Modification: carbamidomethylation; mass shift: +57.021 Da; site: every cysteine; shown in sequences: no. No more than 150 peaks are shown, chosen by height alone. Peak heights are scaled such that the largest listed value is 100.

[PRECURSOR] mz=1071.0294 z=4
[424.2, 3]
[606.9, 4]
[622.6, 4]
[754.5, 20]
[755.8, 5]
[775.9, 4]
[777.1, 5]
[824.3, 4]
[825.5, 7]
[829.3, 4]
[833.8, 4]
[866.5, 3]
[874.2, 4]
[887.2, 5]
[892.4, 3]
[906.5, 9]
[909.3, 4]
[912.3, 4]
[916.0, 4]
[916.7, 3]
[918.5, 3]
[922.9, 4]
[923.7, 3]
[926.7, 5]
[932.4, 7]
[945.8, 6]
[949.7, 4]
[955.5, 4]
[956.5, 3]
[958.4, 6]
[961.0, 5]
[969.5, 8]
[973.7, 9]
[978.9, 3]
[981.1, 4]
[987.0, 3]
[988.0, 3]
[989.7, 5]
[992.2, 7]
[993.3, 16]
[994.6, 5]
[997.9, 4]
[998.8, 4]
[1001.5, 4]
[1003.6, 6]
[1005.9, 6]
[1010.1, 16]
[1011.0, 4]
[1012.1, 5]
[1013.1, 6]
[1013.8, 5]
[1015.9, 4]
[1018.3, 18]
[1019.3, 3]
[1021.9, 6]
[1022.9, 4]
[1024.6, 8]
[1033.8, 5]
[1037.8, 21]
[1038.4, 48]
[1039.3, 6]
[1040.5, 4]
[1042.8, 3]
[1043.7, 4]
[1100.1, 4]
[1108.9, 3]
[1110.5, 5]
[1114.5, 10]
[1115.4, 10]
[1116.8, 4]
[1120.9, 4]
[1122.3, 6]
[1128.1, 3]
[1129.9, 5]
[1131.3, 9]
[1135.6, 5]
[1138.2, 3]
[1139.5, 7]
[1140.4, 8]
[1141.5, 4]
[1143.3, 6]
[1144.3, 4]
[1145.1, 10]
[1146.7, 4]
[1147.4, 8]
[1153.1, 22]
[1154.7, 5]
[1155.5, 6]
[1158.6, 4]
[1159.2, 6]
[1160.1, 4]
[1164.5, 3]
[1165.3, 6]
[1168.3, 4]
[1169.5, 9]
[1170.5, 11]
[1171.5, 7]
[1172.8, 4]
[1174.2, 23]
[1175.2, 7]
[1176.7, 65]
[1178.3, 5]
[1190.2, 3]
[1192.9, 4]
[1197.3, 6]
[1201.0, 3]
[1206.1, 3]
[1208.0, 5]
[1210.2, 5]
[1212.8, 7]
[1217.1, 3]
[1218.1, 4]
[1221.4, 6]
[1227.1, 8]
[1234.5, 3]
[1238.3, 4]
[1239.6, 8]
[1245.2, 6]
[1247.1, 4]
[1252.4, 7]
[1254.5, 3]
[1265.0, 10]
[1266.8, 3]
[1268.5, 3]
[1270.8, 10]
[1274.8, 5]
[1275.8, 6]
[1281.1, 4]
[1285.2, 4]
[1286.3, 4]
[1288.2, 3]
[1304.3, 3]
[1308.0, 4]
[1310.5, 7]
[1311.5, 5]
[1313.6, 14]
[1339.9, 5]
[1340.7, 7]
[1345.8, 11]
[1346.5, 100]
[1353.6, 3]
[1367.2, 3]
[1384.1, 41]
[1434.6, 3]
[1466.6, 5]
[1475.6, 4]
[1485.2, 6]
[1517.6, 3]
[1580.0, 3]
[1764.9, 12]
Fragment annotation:
| m/z | ion |
|---|---|
| 754.5 | y(7) |
| 825.5 | y(8) |
| 1212.8 | y(11) |
| 1313.6 | y(12) |
| 993.3 | y(27)+++ |
| 1169.5 | y(32)+++ |
| 932.4 | b(9) |
| 1174.2 | b(21)++ |
| 1115.4 | b(30)+++ |
| 1153.1 | b(31)+++ |
| 1176.7 | b(32)+++ |
| 1384.1 | b(38)+++ |
Likeliest peptide: DAPMYVVGVNEEKFNPSEKVISN(deam)ASCTTNCLAPLAKVIN
Confidence: very low
Could also be: DAPMYVVGVN(deam)EEKFNPSEKVISNASCTTNCLAPLAKVIN (very low); DAPMYVVGVNEEKFN(deam)PSEKVISNASCTTNCLAPLAKVIN (very low); DAPMYVVGVNEEKFNPSEKVISNASCTTNCLAPLAKVIN with an M+1 precursor (very low)
Precursor neutral mass: 4280.088 Da

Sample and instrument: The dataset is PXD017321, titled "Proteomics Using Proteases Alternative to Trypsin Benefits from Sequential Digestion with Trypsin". The sample was taken from Schizosaccharomyces pombe OY26. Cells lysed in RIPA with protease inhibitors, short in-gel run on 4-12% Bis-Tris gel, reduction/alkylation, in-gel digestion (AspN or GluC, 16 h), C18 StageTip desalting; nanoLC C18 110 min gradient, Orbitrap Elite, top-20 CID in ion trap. Sample conditions: strain: oy26; material: whole cell lysate; extract: in-gel digest with AspN. enzyme=Asp-N. Fragmentation: CID; instrument: LTQ Orbitrap Elite. Fragment tolerance: 0.5 m/z.